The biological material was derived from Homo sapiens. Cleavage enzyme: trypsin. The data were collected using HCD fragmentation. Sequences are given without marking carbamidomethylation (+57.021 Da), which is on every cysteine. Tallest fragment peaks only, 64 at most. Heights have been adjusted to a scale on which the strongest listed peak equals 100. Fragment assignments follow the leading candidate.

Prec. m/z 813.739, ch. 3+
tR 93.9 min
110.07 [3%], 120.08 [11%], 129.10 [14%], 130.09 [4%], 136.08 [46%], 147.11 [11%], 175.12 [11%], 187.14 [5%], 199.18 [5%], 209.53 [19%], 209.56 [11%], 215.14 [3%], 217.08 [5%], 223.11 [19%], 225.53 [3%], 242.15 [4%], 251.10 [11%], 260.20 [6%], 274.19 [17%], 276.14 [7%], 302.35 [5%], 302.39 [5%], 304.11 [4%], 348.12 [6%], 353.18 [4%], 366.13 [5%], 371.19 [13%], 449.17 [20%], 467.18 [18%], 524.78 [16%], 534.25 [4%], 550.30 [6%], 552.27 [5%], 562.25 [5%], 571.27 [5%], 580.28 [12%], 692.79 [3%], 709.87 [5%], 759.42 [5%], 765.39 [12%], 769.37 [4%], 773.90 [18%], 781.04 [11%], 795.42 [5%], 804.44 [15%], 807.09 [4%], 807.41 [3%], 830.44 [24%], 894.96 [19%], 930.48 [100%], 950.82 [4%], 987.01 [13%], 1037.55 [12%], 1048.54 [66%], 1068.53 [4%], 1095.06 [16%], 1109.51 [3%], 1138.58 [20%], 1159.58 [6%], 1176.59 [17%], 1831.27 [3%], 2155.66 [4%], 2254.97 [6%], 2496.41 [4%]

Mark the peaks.
175.12 -> y1; 274.19 -> y2; 550.30 -> y4; 1048.54 -> y9; 524.78 -> y9++; 1176.59 -> y10; 709.87 -> y12++; 773.90 -> y13++; 830.44 -> y14++; 894.96 -> y15++; 930.48 -> y16++; 987.01 -> y17++; 1037.55 -> y18++; 1095.06 -> y19++; 1138.58 -> y20++; 251.10 -> b2; 366.13 -> b3; 467.18 -> b4; 1159.58 -> y10-NH3; 348.12 -> b3-H2O; 449.17 -> b4-H2O; 562.25 -> b5-H2O; 223.11 -> a2; 187.14 -> internal TI-CO; 215.14 -> internal TI; 217.08 -> internal DT; 242.15 -> internal LQ; 304.11 -> internal SDT; 353.18 -> internal ELQ-H2O; 371.19 -> internal ELQ; 120.08 -> imm. F; 136.08 -> imm. Y

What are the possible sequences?
YSDTIAELQELQPSAKDFEVR (very strong, 99%)

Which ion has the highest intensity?
The peak at m/z 930.48 is the ion y16++, which here means the last 16 residues (AELQELQPSAKDFEVR), charge 2+.

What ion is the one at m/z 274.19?
Peak m/z 274.19 -> y2: the last 2 residues (VR), charge 1+.

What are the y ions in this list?
y1, y2, y4, y9, y10, y12, y13, y14, y15, y16, y17, y18, y19 and y20.

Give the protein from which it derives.
Citron Rho-interacting kinase (CIT, O14578), residues 80 to 100.